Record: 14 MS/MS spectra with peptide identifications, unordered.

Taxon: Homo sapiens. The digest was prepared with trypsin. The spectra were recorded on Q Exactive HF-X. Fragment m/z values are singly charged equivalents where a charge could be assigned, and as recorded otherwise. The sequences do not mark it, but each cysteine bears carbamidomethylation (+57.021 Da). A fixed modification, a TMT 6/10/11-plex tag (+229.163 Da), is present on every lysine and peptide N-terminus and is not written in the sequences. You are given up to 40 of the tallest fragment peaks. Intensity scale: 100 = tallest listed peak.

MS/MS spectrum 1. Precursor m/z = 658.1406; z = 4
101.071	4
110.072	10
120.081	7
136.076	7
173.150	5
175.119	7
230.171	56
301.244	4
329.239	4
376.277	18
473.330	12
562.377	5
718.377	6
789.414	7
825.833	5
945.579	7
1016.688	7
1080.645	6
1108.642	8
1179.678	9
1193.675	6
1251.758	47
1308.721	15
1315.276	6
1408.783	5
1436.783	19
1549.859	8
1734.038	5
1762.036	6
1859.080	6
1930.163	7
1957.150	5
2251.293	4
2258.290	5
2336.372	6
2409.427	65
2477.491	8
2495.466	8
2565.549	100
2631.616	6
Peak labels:
y1+: 376.277
b5+: 945.579
b6+: 1108.642
b7+: 1179.678
b8+: 1308.721
b9+: 1436.783
b10+: 1549.859
y5-CH4SO+: 1016.688
a6+: 1080.645
a9+: 1408.783
parent++: 1315.276
imm Q: 101.071
imm Y: 136.076
intact tag: 230.171
First choice: AEKASYAEQLSM[Oxidation]LKK
P(correct): 0.99
Other candidates: none
Bond coverage: 7 of 14; From protein: Nuclear mitotic apparatus protein 1 (NUMA1, Q14980); Species: Homo sapiens

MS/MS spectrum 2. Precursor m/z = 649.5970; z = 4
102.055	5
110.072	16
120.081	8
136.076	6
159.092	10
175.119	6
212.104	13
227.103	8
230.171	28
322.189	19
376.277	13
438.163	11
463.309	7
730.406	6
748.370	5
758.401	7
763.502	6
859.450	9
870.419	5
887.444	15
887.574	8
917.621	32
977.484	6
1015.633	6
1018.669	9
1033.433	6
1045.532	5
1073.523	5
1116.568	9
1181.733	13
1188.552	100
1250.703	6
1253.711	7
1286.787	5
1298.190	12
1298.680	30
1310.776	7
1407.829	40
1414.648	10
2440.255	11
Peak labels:
y1+: 376.277
y2+: 463.309
y4+: 917.621
y5+: 1018.669
y6+: 1181.733
y7+: 1310.776
y8+: 1407.829
b4+: 758.401
b5+: 887.444
b6+: 1073.523
b7+: 1188.552
b9+: 1414.648
b5-NH3+: 870.419
a4+: 730.406
a5+: 859.450
a6+: 1045.532
parent++: 1298.190
internal-PE: 227.103
imm E: 102.055
imm Y: 136.076
imm W: 159.092
intact tag: 230.171
First choice: NREEEWDPEYTPKSK
P(correct): 0.99
Other candidates: none
Bond coverage: 10 of 14; From protein: Thyroid hormone receptor-associated protein 3 (THRAP3, Q9Y2W1); Species: Homo sapiens

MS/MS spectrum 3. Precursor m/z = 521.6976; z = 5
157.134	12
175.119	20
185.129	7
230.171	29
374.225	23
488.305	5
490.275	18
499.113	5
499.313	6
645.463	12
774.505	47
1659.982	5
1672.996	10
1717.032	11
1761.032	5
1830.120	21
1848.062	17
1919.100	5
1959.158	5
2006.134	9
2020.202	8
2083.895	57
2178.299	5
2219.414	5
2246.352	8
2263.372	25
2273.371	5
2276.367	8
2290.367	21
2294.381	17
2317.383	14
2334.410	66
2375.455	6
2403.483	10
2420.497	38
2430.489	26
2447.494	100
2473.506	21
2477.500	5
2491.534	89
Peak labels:
y11+: 1659.982
y12+: 1761.032
y13+: 1848.062
y14+: 1919.100
y15+: 2006.134
b2+: 374.225
intact tag: 230.171
First choice: SGPQSASTAVKERPASSEK
P(correct): 0.90
Other candidates: none
Bond coverage: 6 of 18; From protein: Death-inducer obliterator 1 (DIDO1, Q9BTC0); Species: Homo sapiens

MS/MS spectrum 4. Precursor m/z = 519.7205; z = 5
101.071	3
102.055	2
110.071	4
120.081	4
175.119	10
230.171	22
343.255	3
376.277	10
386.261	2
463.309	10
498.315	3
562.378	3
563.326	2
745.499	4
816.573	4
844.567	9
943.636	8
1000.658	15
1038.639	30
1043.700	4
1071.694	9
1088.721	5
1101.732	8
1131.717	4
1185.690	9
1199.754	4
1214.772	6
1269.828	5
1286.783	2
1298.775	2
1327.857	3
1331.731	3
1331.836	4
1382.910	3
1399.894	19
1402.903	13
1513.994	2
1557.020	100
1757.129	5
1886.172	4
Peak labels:
y1+: 376.277
y2+: 463.309
y3+: 562.378
b3+: 745.499
b4+: 844.567
b5+: 943.636
b6+: 1000.658
b7+: 1071.694
b8+: 1199.754
b9+: 1286.783
b11+: 1757.129
b12+: 1886.172
y6-CH4SO+: 1131.717
y8-CH4SO+: 1331.836
a4+: 816.573
a7+: 1043.700
imm Q: 101.071
imm E: 102.055
intact tag: 230.171
First choice: GTKVVGAQSLKEM[Oxidation]VSK
P(correct): 0.99
Other candidates: none
Bond coverage: 12 of 15; From protein: 6-phosphogluconate dehydrogenase, decarboxylating (PGD, P52209); Species: Homo sapiens

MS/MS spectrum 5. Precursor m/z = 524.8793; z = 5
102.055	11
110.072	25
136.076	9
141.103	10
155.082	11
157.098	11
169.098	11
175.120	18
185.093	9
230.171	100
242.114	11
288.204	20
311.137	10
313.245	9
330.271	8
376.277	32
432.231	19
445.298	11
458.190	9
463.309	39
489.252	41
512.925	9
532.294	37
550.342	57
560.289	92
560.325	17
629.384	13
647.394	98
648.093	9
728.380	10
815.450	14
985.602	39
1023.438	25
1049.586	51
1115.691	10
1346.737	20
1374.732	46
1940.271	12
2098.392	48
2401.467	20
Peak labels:
y1+: 376.277
y2+: 463.309
y3+: 550.342
y4+: 647.394
b2+: 432.231
b3+: 489.252
b4+: 560.289
b6+: 728.380
b10+: 1374.732
y2-H2O+: 445.298
y4-H2O+: 629.384
a4+: 532.294
a10+: 1346.737
internal-AP-CO: 141.103
internal-PG: 155.082
internal-PS-CO: 157.098
internal-AP: 169.098
internal-PS: 185.093
internal-PGS: 242.114
internal-PASDS: 458.190
internal-DSK: 560.325
internal-PASDSK: 815.450
imm E: 102.055
intact tag: 230.171
First choice: SDGAPASDSKPGSSEAAPSSK
P(correct): 0.90
Other candidates: none
Bond coverage: 9 of 20; From protein: Brain acid soluble protein 1 (BASP1, P80723); Species: Homo sapiens

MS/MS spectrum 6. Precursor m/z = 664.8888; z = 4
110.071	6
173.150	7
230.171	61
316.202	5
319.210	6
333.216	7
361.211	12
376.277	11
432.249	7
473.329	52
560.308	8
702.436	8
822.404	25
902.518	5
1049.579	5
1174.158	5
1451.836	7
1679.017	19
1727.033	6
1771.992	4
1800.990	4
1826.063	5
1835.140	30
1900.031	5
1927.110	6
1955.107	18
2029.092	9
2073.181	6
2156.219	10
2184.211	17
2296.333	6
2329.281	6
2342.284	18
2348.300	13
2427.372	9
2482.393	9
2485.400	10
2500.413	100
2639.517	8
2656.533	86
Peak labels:
y1+: 376.277
y2+: 473.329
y4+: 702.436
y6+: 902.518
y7+: 1049.579
y10+: 1835.140
y14+: 2296.333
b1+: 361.211
b2+: 432.249
b3+: 560.308
b5+: 822.404
b10+: 1826.063
b11+: 1955.107
b13+: 2184.211
a1+: 333.216
a11+: 1927.110
a13+: 2156.219
parent+: 2656.533
intact tag: 230.171
First choice: MAQFDAKKFAETQPK
P(correct): 0.99
Other candidates: none
Bond coverage: 10 of 14; From protein: Elongation factor 1-gamma (EEF1G, P26641); Species: Homo sapiens

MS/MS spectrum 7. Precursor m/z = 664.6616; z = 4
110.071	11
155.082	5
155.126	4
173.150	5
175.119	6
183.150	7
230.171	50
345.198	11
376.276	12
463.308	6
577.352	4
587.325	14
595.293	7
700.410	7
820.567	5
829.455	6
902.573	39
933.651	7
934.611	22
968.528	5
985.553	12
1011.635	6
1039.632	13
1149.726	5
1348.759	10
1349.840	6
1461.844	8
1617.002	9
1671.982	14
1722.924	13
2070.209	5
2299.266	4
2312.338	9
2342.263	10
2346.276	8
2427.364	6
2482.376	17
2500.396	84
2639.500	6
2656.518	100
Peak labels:
y1+: 376.276
y3+: 820.567
y4+: 933.651
y6+: 1149.726
y8+: 1349.840
y11+: 1617.002
b4+: 902.573
b5+: 1039.632
a5+: 1011.635
imm H: 110.071
intact tag: 230.171
First choice: IKSDHPGISITDLSKK
P(correct): 0.90
Other candidates: none
Bond coverage: 7 of 15; From protein: FACT complex subunit SSRP1 (SSRP1, Q08945); Species: Homo sapiens

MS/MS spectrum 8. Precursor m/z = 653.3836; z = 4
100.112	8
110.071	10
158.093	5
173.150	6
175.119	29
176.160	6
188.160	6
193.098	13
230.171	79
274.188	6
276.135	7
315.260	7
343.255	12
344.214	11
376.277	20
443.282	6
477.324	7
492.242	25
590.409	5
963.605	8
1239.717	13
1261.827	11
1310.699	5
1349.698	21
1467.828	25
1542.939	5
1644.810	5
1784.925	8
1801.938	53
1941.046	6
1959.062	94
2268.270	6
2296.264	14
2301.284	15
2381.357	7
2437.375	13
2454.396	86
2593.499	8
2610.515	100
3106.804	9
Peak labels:
y1+: 376.277
y2+: 477.324
y3+: 590.409
y7+: 1261.827
y13+: 2268.270
b1+: 343.255
b7+: 1349.698
a1+: 315.260
parent+: 2610.515
intact tag: 230.171
First choice: LMNKCEDISNKLTK
P(correct): 0.90
Other candidates: none
Bond coverage: 5 of 13; From protein: SWI/SNF-related matrix-associated actin-dependent regulator of chromatin subfamily A containing DEAD/H box 1 (SMARCAD1, Q9H4L7); Species: Homo sapiens

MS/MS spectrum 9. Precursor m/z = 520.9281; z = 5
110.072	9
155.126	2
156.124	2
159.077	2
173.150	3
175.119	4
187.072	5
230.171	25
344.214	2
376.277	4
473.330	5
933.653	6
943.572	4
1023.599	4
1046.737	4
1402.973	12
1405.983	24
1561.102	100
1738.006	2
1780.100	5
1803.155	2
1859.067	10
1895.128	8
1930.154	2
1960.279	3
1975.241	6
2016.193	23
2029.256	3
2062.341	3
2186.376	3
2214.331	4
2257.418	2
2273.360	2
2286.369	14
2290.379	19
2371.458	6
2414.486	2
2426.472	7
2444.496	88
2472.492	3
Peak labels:
y1+: 376.277
y2+: 473.330
y10+: 1960.279
y12+: 2186.376
y13+: 2257.418
b1+: 344.214
intact tag: 230.171
First choice: NAPESKKGSSPKPK
P(correct): 0.90
Other candidates: none
Bond coverage: 5 of 13; From protein: G patch domain-containing protein 8 (GPATCH8, Q9UKJ3); Species: Homo sapiens

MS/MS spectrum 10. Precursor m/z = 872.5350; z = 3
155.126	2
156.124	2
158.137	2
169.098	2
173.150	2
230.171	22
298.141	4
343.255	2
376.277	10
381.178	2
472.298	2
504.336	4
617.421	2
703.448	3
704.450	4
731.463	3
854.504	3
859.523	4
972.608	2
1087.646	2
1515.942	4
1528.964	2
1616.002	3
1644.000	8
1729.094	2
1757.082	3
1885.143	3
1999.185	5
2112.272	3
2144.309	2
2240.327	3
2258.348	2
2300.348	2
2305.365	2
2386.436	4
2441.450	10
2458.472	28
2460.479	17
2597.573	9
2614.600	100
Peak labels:
y1+: 376.277
y2+: 504.336
y3+: 617.421
y4+: 731.463
y5+: 859.523
y6+: 972.608
y9+: 1528.964
y12+: 2144.309
b1+: 343.255
b2+: 472.298
b5+: 1087.646
b7+: 1515.942
b8+: 1644.000
b9+: 1757.082
b10+: 1885.143
b11+: 1999.185
b12+: 2112.272
b13+: 2240.327
a8+: 1616.002
a9+: 1729.094
intact tag: 230.171
First choice: LEKEEAKQIQNLQK
P(correct): 0.99
Other candidates: none
Bond coverage: 10 of 13; From protein: cAMP-dependent protein kinase type I-alpha regulatory subunit (PRKAR1A, P10644); Species: Homo sapiens

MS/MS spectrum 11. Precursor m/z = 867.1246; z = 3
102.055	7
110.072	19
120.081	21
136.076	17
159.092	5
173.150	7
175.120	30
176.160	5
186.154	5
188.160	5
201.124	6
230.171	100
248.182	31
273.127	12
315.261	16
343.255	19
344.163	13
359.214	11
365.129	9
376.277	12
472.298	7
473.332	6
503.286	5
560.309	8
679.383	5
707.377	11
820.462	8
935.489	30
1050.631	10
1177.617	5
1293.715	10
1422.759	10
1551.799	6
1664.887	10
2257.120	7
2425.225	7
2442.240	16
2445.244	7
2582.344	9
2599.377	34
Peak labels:
y1+: 175.120
y7+: 1050.631
y9+: 1293.715
y10+: 1422.759
y11+: 1551.799
y12+: 1664.887
y17+: 2257.120
b1+: 343.255
b2+: 503.286
b3+: 560.309
b4+: 707.377
b5+: 820.462
b6+: 935.489
b8+: 1177.617
a1+: 315.261
a4+: 679.383
parent+: 2599.377
internal-CGF: 365.129
imm E: 102.055
imm F: 120.081
intact tag: 230.171
First choice: ICGFLDIEENENSGKFLR
P(correct): 0.99
Other candidates: none
Bond coverage: 11 of 17; From protein: Pleckstrin homology domain-containing family A member 1 (PLEKHA1, Q9HB21); Species: Homo sapiens

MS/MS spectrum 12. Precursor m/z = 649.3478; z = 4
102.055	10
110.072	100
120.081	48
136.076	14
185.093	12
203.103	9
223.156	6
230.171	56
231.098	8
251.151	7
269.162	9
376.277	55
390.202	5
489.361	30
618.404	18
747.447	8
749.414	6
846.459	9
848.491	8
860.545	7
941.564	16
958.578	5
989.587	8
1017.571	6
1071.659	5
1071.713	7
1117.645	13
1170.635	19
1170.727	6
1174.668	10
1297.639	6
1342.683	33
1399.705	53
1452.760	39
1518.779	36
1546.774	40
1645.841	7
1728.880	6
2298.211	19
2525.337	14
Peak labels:
y1+: 376.277
y2+: 489.361
y3+: 618.404
y4+: 747.447
y5+: 848.491
b6+: 941.564
b8+: 1170.635
b10+: 1342.683
b11+: 1399.705
b12+: 1546.774
b13+: 1645.841
b14-H2O+: 1728.880
a12+: 1518.779
internal-TT-H2O: 185.093
internal-TT: 203.103
internal-TE: 231.098
imm E: 102.055
imm F: 120.081
intact tag: 230.171
First choice: IVDRIDNDGDGFVTTEELK
P(correct): 0.99
Other candidates: none
Bond coverage: 11 of 18; From protein: Reticulocalbin-1 (RCN1, Q15293); Species: Homo sapiens

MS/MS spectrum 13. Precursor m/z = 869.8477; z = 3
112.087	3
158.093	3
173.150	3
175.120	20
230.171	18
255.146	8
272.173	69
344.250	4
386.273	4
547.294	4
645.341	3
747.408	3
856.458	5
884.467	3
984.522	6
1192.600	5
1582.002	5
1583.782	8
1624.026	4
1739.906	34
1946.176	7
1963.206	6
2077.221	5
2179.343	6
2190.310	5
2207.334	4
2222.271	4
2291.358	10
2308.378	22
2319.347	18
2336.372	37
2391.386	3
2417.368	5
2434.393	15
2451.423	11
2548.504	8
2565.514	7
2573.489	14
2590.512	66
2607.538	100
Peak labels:
y1+: 175.120
y2+: 272.173
y5+: 645.341
y8+: 984.522
y18+: 2222.271
b1+: 386.273
b11+: 1624.026
b14+: 1963.206
b16+: 2207.334
b17+: 2336.372
y1-NH3+: 158.093
y2-NH3+: 255.146
b14-NH3+: 1946.176
b15-NH3+: 2077.221
b16-NH3+: 2190.310
b17-NH3+: 2319.347
a16+: 2179.343
a17+: 2308.378
parent+: 2607.538
imm R-NH3: 112.087
intact tag: 230.171
First choice: RGNGLIKVNGRPLEMIEPR
P(correct): 0.90
Other candidates: none
Bond coverage: 6 of 18; From protein: Small ribosomal subunit protein uS9 (RPS16, P62249); Species: Homo sapiens

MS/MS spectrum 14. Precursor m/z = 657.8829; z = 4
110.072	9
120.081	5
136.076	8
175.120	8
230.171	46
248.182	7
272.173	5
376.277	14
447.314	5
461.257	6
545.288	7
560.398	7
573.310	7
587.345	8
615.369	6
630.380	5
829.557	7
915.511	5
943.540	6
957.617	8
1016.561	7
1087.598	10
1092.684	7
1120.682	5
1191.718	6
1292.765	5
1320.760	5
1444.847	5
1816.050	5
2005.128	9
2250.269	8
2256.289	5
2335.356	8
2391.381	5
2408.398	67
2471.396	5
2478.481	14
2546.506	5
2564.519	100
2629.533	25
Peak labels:
y1+: 376.277
y2+: 447.314
y3+: 560.398
b3+: 829.557
b4+: 957.617
b5+: 1120.682
b6+: 1191.718
b7+: 1320.760
y9-CH4SO+: 1444.847
b11-CH4SO+: 2005.128
a5+: 1092.684
a7+: 1292.765
imm Y: 136.076
intact tag: 230.171
First choice: LKEQYAEM[Oxidation]EKDLAK
P(correct): 0.90
Other candidates: none
Bond coverage: 8 of 13; From protein: Biogenesis of lysosome-related organelles complex 1 subunit 5 (BLOC1S5, Q8TDH9); Species: Homo sapiens